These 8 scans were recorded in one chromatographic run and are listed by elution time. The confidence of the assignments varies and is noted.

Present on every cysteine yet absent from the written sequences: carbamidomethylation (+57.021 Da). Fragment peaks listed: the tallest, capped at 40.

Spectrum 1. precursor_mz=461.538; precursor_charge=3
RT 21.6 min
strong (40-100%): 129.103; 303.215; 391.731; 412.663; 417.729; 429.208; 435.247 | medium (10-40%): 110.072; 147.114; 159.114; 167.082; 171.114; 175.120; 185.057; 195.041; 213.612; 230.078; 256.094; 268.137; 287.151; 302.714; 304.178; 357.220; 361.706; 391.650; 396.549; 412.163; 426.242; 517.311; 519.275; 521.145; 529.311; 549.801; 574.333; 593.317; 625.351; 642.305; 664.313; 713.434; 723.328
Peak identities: y1 +R (175.12), y2 +K (303.22), y4 +VD (517.31), y6 +PV (713.43), y6 2+ (357.22), b2 +DN (230.08), y7-H3PO4 2+ (391.73), y8-H3PO4 2+ (435.25)
Best candidate: DNADSS[Phospho]PVVDKR 95%
Modified residues: phosphorylation on S6; Elemental formula: C52H88N17O25P; Protein match: Kinectin (KTN1, Q86UP2); Cleavage: one end was not made by the enzyme; Residues the ladder does not order: D1-N2, A3-S6, P7-V8, V9-D10

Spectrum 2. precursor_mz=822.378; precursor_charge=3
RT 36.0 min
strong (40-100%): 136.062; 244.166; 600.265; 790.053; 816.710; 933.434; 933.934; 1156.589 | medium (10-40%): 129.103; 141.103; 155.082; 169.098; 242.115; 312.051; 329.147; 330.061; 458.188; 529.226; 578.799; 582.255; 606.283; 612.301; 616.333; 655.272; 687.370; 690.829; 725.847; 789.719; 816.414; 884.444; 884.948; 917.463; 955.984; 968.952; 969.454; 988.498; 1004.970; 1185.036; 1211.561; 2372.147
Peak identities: y2 +PK (244.17), y6 (616.33), y7 +A (687.37), y8 +E (816.41), y9 +T (917.46), y10 +A (988.50), y12 +PA (1156.59), y12 2+ (578.80), y18 2+ (933.43), y19 2+ +A (968.95), b2 +PG (155.08), b3 +S (242.12), b4 +S (329.15), b5 +E (458.19), b6 +A (529.23), b7 +A (600.27), b13 2+ (655.27), y1-H2O (129.10), y18-H3PO4 2+ (884.44), b7-H2O (582.26), b13-H3PO4 (1211.56), b13-H3PO4 2+ (606.28), b16-H3PO4 2+ (725.85), precursor-H3PO4 3+ (789.72), precursor-NH3 3+ (816.71), AP-CO internal (141.10), AP internal (169.10), y18-H3PO4 2+ isotope (884.95), y18 2+ isotope (933.93), y19 2+ isotope (969.45)
Best candidate: PGSSEAAPSS[Phospho]KETPAATEAPSSTPK 45%; alternatively PGSSEAAPSSKET[Phospho]PAATEAPSSTPK 30%; alternatively PGSSEAAPS[Phospho]SKETPAATEAPSSTPK 25%
Same sequence; the site is what is uncertain.
Protein match: Brain acid soluble protein 1 (BASP1, P80723)

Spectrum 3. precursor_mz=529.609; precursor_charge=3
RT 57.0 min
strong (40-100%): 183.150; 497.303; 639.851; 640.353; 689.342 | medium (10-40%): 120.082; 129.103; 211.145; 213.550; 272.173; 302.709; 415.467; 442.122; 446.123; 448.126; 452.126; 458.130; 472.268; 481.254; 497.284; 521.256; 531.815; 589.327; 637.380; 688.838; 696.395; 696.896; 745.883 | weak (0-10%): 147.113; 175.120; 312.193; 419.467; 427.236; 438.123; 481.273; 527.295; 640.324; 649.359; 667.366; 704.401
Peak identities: y1 +R (175.12), y2 +P (272.17), y9 2+ (497.30), y12 2+ +TDS[Phospho] (688.84), b2 +PI (211.15), b3 +T (312.19), y6-NH3 (667.37), y10-H3PO4 2+ (531.82), y11-H3PO4 2+ (589.33), y12-H3PO4 2+ (639.85), y13-H3PO4 2+ (696.40), a2 (183.15), y12-H3PO4 2+ isotope (640.35), y13-H3PO4 2+ isotope (696.90)
Best candidate: PITDS[Phospho]PVLGAQRPR 99%
Modified residues: phosphorylation on S5; Elemental formula: C65H112N21O23P; Protein match: Methionine adenosyltransferase 2 subunit beta (MAT2B, Q9NZL9); Residues the ladder does not order: P1-I2, D4-S5, P6-R12

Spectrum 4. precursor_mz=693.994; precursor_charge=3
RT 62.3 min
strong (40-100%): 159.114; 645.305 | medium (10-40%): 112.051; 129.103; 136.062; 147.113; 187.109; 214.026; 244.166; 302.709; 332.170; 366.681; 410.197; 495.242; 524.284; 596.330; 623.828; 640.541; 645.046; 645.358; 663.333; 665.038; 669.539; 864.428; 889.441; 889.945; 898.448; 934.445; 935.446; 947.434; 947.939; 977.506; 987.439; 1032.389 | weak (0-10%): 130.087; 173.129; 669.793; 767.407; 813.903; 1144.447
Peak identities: y1 +K (147.11), y5 (495.24), y7 +PA (663.33), y7 2+ (332.17), y10 +DSS[Phospho] (1032.39), y19 2+ (947.43), b2 +SV (187.11), b8 (767.41), y1-H2O (129.10), y1-NH3 (130.09), y8-H3PO4 2+ (366.68), y9-H3PO4 2+ (410.20), y19-H3PO4 2+ (898.45), a2 (159.11)
Best candidate: SVSISHVGPIADSS[Phospho]PASSSSK 85%
Modified residues: phosphorylation on S14; Elemental formula: C83H139N24O36P; Protein match: PHD finger protein 24 (PHF24, Q9UPV7); Cleavage: one end was not made by the enzyme; Residues the ladder does not order: S1-V2, S3-G8, P9-A11, D12-S14, P15-A16

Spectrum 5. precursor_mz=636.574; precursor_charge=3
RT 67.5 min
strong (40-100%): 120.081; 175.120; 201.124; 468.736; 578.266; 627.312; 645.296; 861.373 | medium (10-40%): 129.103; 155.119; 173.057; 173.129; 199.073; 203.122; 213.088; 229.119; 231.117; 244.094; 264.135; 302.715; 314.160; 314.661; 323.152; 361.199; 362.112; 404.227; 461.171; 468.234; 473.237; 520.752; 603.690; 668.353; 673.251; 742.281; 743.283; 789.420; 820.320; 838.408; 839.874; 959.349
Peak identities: y1 +R (175.12), y3 +TQ (404.23), y8 (959.35), b2 +VM (231.12), b4 +DD (461.17), b6 +PD (673.25), b7 +F (820.32), y6-H3PO4 (645.30), y6-H3PO4 2+ (323.15), y8-H3PO4 (861.37), a2 (203.12), F immonium (120.08)
Best candidate: VMDDPDFESEGS[Phospho]DTQR 98%
Modified residues: phosphorylation on S12; Elemental formula: C73H111N20O36PS; Protein match: Rab-like protein 6 (RABL6, Q3YEC7); Cleavage: one end was not made by the enzyme; Residues the ladder does not order: V1-M2, P5-D6, S9-D13, T14-Q15

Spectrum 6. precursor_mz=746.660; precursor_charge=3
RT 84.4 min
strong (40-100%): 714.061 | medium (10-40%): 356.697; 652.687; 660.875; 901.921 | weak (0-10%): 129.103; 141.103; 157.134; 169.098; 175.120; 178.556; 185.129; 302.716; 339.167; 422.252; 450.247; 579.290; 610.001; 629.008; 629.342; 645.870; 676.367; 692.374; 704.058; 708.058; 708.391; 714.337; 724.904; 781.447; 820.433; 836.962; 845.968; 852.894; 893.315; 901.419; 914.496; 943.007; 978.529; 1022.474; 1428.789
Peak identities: y1 +R (175.12), y7 (893.32), y16 2+ (901.42), b2 +PA (169.10), b4-H3PO4 (339.17), a2 (141.10), y16 2+ isotope (901.92)
Best candidate: PAST[Phospho]PPIMASAIKDEDDEDR 55%; alternatively PAS[Phospho]TPPIMASAIKDEDDEDR 35%
Same sequence; the site is what is uncertain.
Protein match: SRC kinase signaling inhibitor 1 (SRCIN1, Q9C0H9)

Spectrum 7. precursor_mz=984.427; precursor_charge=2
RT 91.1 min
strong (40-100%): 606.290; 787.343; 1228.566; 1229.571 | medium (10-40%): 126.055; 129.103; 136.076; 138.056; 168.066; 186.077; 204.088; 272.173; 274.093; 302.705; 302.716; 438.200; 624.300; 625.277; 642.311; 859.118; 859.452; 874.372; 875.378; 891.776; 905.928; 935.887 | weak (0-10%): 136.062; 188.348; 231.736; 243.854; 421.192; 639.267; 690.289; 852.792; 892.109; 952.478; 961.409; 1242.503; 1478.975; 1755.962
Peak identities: y7 (690.29), y8 +P (787.34), y9 +S (874.37), y10 +S (961.41), y13 +PAV (1228.57), b7-H3PO4 (642.31), PPMGNQ internal (625.28)
Best candidate: SS[Phospho]PTTSVPAVSSPPMGNQSG 40%; alternatively SSPTTS[Phospho]VPAVSSPPMGNQSG 15%; alternatively S[Phospho]SPTTSVPAVSSPPMGNQSG 10%; alternatively SSPTT[Phospho]SVPAVSSPPMGNQSG 10%
Same sequence; the site is what is uncertain.

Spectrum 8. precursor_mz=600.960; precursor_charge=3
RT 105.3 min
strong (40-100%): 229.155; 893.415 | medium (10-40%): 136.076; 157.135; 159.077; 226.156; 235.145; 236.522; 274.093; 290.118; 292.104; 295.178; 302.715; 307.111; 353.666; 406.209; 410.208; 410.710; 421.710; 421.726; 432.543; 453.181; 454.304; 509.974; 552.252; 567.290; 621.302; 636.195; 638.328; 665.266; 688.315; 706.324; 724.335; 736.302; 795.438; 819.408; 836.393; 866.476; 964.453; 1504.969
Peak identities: y2 +PL (229.16), y4 +PK (454.30), y5 +S[Phospho] (621.30), y7 +SQ (836.39), y8 +G (893.42), y9 +A (964.45), b2 +TG (159.08), b3 +M (290.12), b4 +Y (453.18), b5 +V (552.25), b7 +AT (724.34), y8-H3PO4 (795.44), y9-H3PO4 (866.48), b7-H2O (706.32), b8-H2O (819.41), PK internal (226.16), Y immonium (136.08)
Best candidate: TGMYVATLAGSQS[Phospho]PKPL 99%
Modified residues: phosphorylation on S13; Elemental formula: C76H126N19O27PS; Protein match: Sodium-dependent proline transporter (SLC6A7, Q99884); Cleavage: one end was not made by the enzyme; Residues the ladder does not order: T1-G2, A6-T7, S11-Q12, P14-K15, P16-L17

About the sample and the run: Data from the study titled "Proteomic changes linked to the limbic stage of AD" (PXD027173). The sample was sourced from Homo sapiens. Experimental condition: material: brain tissue, perirhinal cortex; clinical group: Alzheimer's disease (Braak stage III-IV); extract: Fe(III)-IMAC phosphopeptide enrichment. Proteins were digested with trypsin. How were the spectra acquired? On Q Exactive HF, using HCD.